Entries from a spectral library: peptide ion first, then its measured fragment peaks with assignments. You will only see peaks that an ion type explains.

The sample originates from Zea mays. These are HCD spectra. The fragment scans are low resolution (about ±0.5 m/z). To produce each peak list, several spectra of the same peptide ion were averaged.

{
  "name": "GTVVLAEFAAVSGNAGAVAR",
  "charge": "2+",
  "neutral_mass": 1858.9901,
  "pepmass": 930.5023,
  "peak_list": {"159.19": [10, "b_2"],"175.18": [19, "y_1"],"240.19": [28, "b_3-18"],"246.20": [12, "y_2"],"258.24": [16, "b_3"],"328.28": [8, "y_3-17"],"329.29": [13, "a_4"],"345.22": [10, "y_3"],"357.28": [15, "b_4"],"416.29": [9, "y_4"],"442.41": [9, "a_5"],"452.36": [8, "b_5-18"],"470.41": [11, "b_5"],"473.38": [14, "y_5"],"523.39": [14, "b_6-18"],"541.39": [10, "b_6"],"544.38": [16, "y_6"],"652.44": [9, "b_7-18"],"658.44": [18, "y_7"],"670.48": [10, "b_7"],"715.47": [62, "y_8"],"716.53": [17, "y_8 13C"],"785.50": [8, "y_9-17"],"799.55": [10, "b_8-18"],"802.54": [100, "y_9"],"803.52": [25, "y_9 13C"],"842.51": [8, "y_18-18^2"],"870.59": [10, "b_9-18"],"888.58": [8, "b_9"],"901.57": [60, "y_10"],"902.60": [16, "y_10 13C"],"941.50": [8, "b_10-18"],"959.62": [8, "b_10"],"972.61": [74, "y_11"],"973.61": [28, "y_11 13C"],"1040.57": [8, "b_11-18"],"1043.63": [66, "y_12"],"1044.65": [28, "y_12 13C"],"1190.69": [54, "y_13"],"1191.71": [25, "y_13 13C"],"1202.66": [11, "b_13"],"1319.78": [43, "y_14"],"1320.74": [19, "y_14 13C"],"1390.81": [46, "y_15"],"1391.81": [24, "y_15 13C"],"1503.89": [22, "y_16"],"1504.89": [8, "y_16 13C"]}
}
P(correct): 0.99